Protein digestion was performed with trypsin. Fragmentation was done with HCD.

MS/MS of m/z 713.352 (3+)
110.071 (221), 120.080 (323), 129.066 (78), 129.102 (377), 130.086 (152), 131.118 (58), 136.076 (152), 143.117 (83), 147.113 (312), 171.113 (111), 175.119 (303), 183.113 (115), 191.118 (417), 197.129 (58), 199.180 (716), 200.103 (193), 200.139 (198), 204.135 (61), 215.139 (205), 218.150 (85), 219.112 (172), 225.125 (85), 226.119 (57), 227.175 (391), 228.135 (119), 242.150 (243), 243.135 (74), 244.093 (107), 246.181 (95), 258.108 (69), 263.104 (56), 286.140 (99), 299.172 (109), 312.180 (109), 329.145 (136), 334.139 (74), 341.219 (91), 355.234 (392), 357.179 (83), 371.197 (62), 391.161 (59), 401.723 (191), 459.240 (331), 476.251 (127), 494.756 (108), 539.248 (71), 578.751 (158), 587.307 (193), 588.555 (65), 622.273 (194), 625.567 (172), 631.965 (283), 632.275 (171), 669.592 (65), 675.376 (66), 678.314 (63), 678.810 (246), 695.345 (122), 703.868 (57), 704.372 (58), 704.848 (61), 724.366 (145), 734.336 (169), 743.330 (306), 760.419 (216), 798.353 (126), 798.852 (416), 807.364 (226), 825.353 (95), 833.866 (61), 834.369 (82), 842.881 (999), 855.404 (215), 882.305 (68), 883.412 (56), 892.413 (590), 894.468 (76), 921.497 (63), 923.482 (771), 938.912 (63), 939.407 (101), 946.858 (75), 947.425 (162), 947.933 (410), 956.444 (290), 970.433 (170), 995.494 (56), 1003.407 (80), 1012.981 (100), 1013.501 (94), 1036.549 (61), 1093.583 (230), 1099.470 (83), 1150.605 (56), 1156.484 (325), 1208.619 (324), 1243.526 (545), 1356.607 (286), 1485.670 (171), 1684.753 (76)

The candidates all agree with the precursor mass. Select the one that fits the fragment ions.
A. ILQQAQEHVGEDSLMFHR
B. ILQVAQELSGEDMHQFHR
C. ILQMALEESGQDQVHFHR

The answer is B.

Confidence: secure, 99%
Peaks accounted for: 175.119 y1 | 312.180 y2 | 459.240 y3 | 587.307 y4 | 724.366 y5 | 855.404 y6 | 970.433 y7 | 1099.470 y8 | 1156.484 y9 | 578.751 y9++ | 1243.526 y10 | 622.273 y10++ | 1356.607 y11 | 678.810 y11++ | 1485.670 y12 | 743.330 y12++ | 807.364 y13++ | 1684.753 y14 | 842.881 y14++ | 892.413 y15++ | 956.444 y16++ | 1012.981 y17++ | 227.175 b2 | 355.234 b3 | 798.353 y13-H2O++ | 798.852 y13-NH3++ | 833.866 y14-H2O++ | 834.369 y14-NH3++ | 883.412 y15-H2O++ | 947.933 y16-NH3++ | 1150.605 b11-H2O | 199.180 a2 | 143.117 internal VA-CO | 171.113 internal VA | 200.103 internal AQ | 200.139 internal QV-CO | 215.139 internal EL-CO | 225.125 internal EL-H2O | 228.135 internal QV | 242.150 internal LQ | 243.135 internal EL | 258.108 internal QE | 299.172 internal QVA | 329.145 internal AQE | 341.219 internal LQV | 110.071 immonium H | 120.080 immonium F